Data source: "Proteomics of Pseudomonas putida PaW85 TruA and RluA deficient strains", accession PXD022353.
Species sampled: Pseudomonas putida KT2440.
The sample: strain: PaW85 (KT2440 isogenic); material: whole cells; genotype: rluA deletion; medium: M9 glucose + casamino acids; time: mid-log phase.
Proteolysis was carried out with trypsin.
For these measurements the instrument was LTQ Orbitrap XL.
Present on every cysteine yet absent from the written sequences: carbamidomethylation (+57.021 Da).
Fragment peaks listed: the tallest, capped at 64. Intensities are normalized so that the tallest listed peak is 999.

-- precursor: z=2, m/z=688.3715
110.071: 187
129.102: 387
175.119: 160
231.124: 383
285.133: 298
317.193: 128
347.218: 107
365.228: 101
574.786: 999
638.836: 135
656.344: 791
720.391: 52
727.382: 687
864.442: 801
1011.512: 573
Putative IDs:
1. VKHFHAPGGNGVR - 0.99
Calculated mass: 1374.7269 Da
Precursor error: +1.1 ppm
Backbone bonds with an ion: 7 of 12
Source protein: Biotin carboxylase (accC, Q88QD6)
Taxon: Pseudomonas putida
Fragment annotation:
* 574.786 = y(11)++
* 864.442 = y(9)+
* 656.344 = y(7)+
* 727.382 = y(8)+
* 1011.512 = y(10)+
* 285.133 = internal-HF
* 110.071 = imm. H
* 175.119 = y(1)+
* 638.836 = y(12)++
* 347.218 = b(3)-H2O+
* 365.228 = b(3)+
* 720.391 = b(6)+